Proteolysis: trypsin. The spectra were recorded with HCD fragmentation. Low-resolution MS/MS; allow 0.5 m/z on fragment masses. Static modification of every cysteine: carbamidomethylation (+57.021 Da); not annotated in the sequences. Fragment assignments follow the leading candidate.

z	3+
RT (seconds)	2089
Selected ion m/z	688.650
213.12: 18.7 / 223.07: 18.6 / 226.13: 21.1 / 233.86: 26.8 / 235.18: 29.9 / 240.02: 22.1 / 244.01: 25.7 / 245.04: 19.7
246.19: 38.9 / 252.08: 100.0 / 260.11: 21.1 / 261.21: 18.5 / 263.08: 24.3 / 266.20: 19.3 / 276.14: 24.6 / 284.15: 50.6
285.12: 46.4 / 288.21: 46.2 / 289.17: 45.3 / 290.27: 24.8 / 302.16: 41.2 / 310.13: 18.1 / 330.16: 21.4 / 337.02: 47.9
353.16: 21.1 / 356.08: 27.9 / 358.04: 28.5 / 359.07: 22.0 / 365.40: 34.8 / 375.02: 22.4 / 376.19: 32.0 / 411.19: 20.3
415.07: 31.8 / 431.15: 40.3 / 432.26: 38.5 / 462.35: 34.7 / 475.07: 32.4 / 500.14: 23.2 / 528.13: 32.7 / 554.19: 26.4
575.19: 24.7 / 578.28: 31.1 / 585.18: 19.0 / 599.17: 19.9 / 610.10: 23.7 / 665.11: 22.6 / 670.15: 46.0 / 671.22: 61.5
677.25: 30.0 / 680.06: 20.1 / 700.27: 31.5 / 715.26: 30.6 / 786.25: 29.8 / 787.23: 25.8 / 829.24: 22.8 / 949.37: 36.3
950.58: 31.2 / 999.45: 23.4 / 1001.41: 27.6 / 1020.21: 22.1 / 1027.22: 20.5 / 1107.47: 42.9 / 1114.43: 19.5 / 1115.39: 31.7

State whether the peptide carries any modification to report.
No, nothing to report.

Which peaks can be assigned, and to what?
y2 +HK (284.15); y3 +F (431.15); y4 +F (578.28); y5 +H (715.26); y6 +A (786.25); y7 +Y (949.37); y9 +SA (1107.47); y9^2+ (554.19); b3 +GHG (252.08); b5 +LY (528.13); b6 +G (585.18); b7 +D (700.27); b8 +E (829.24); b8^2+ (415.07); b11 +QSA (1115.39)

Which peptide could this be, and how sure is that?
GHGLYGDEQSAYAHFFHK (confidence 0.99)

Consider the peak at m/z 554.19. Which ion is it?
The peak at m/z 554.19 is the ion y9^2+, which here means the last 9 residues (SAYAHFFHK), charge 2+.